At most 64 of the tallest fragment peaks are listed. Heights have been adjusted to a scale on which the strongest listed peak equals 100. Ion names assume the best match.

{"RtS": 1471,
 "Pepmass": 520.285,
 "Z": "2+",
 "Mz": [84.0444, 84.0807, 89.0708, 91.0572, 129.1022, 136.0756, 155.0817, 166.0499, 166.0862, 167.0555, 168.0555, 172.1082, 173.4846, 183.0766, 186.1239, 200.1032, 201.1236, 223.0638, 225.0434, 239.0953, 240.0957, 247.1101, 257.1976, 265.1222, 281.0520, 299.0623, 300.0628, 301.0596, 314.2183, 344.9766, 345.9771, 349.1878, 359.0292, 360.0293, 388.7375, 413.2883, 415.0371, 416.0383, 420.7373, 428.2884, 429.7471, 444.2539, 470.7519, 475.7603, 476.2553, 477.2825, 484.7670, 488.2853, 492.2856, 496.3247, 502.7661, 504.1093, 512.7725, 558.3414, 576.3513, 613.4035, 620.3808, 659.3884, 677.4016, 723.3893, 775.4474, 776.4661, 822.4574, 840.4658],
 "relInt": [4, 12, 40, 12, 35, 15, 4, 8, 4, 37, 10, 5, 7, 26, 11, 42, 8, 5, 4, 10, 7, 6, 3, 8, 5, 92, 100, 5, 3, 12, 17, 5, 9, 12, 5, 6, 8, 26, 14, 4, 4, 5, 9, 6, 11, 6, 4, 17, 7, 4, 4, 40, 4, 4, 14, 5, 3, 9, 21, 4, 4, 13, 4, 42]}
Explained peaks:
y2: 265.12
y4: 492.29
y5: 620.38
y6: 677.40
y7: 840.47
y7(2+): 420.74
y8(2+): 484.77
b2: 200.10
b7: 775.45
y2-64: 201.12
y2-18: 247.11
y4-64: 428.29
y6-64: 613.40
y7-64: 776.47
y7-64(2+): 388.74
y8-17(2+): 476.26
b2-17: 183.08
a2: 172.11
prec-64(2+): 488.29
int GKK: 314.22
int YGK: 349.19
int GKKV: 413.29
int YGKK: 477.28
immonium Q-17: 84.04
immonium K-17: 84.08
immonium Y: 136.08
Assignment: AQYGKKVM(ox)V
Probability: 99%
Other contenders: n/a
PTMs: oxidation on M8
Formula: C46H78N12O13S
Calculated monoisotopic mass: 1038.5532 Da
Share of listed intensity explained: 33%
Cleavages seen: 6 of 8
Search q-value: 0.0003
Neutral mass: 1038.555 Da

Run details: In terms of species, the sample is from Homo sapiens. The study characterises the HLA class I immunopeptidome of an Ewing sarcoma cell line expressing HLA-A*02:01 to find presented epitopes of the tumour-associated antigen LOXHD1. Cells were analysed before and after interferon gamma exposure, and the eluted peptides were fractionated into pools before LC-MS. Experimental condition: run type: fraction series; strain: SK-N-MC expressing HLA-A*02:01; material: cells; health: Ewing sarcoma; treatment: interferon gamma; dose: 100 IU/mL; time: 24 h; extract: HLA class I peptides (bb7.2 immunoprecipitation); fraction: 2. A protease was not used on the sample before the peptides were measured. Fragmentation: HCD; instrument: Orbitrap Fusion.